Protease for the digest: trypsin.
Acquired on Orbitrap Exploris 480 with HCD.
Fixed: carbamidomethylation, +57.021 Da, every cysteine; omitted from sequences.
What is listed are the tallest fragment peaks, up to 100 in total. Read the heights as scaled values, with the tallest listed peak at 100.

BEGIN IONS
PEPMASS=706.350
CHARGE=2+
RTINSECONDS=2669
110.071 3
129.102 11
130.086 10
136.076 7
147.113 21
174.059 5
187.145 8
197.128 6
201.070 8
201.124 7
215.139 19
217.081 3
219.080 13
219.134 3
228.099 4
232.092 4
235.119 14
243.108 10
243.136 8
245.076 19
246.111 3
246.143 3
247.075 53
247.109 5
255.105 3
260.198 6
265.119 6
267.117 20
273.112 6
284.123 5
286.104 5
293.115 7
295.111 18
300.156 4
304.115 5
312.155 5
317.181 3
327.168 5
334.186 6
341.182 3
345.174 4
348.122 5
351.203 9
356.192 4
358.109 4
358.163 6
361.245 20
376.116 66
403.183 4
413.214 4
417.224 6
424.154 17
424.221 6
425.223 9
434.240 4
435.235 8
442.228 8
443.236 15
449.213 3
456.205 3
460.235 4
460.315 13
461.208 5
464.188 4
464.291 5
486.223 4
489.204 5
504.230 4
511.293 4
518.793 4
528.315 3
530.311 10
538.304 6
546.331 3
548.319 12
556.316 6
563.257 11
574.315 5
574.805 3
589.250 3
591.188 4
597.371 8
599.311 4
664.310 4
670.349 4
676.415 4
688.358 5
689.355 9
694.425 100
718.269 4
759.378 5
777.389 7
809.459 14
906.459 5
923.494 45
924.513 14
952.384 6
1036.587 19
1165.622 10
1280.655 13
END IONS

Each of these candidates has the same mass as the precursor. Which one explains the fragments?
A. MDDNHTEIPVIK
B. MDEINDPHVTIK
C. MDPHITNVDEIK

Pick B, MDEINDPHVTIK.

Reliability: 0.99
Annotation: 147.113 = y_1, 260.198 = y_2, 361.245 = y_3, 460.315 = y_4, 597.371 = y_5, 694.425 = y_6, 809.459 = y_7, 923.494 = y_8, 1036.587 = y_9, 518.793 = y_9^2+, 1165.622 = y_10, 1280.655 = y_11, 247.075 = b_2, 376.116 = b_3, 489.204 = b_4, 718.269 = b_6, 952.384 = b_8, 129.102 = y_1-H2O, 130.086 = y_1-NH3, 676.415 = y_6-H2O, 906.459 = y_8-NH3, 574.315 = y_10-H2O^2+, 574.805 = y_10-NH3^2+, 358.109 = b_3-H2O, 219.080 = a_2, 348.122 = a_3, 461.208 = a_4, 187.145 = int. TI-CO, 197.128 = int. TI-H2O, 201.124 = int. VT, 215.139 = int. TI, 217.081 = int. DE-CO, 235.119 = int. PH, 243.136 = int. EI, 245.076 = int. DE, 334.186 = int. PHV, 358.163 = int. DEI, 435.235 = int. PHVT, 449.213 = int. DPHV, 464.188 = int. NDPH, 548.319 = int. PHVTI, 110.071 = imm(H)